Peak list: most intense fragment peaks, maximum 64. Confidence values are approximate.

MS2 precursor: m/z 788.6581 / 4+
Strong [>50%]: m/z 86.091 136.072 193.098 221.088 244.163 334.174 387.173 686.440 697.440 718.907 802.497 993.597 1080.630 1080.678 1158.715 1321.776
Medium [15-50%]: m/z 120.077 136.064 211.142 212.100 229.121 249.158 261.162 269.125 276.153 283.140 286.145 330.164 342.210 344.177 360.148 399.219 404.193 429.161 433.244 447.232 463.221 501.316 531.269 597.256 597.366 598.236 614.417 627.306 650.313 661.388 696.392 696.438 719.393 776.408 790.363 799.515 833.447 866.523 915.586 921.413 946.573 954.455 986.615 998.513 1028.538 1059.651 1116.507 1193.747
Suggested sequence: FTLC(cam)PNGYYFAIDPNGYVLLHPNLQPK
How sure: 90%
Close rivals: nothing close
Chemical formula: C149H215N35O39S; Precursor error: +12.5 ppm; Explained intensity: 15%; Backbone bonds with an ion: 9 of 26; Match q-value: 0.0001; Protein match: Voltage-dependent calcium channel subunit alpha-2/delta-1 (CACNA2D1, P54289)
Peak annotations: 244.163 y2, 696.392 y6, 833.447 y7, 946.573 y8, 1059.651 y9, 1158.715 y10, 1321.776 y11, 661.388 y11²⁺, 790.363 b7, 1116.507 b9

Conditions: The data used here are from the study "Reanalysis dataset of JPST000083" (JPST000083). Biological source: Homo sapiens. iPSC protein digest analysed without prefractionation on a two-meter monolithic silica C18 capillary column coupled to a TripleTOF 5600; data searched with ProteinPilot, X!Tandem and Comet against UniProt/Swiss-Prot human. Sample conditions: strain: 414C2 induced pluripotent stem cell line; material: cells. Proteins were subjected to digestion with trypsin. The mass spectrometer used for acquisition was TripleTOF 5600.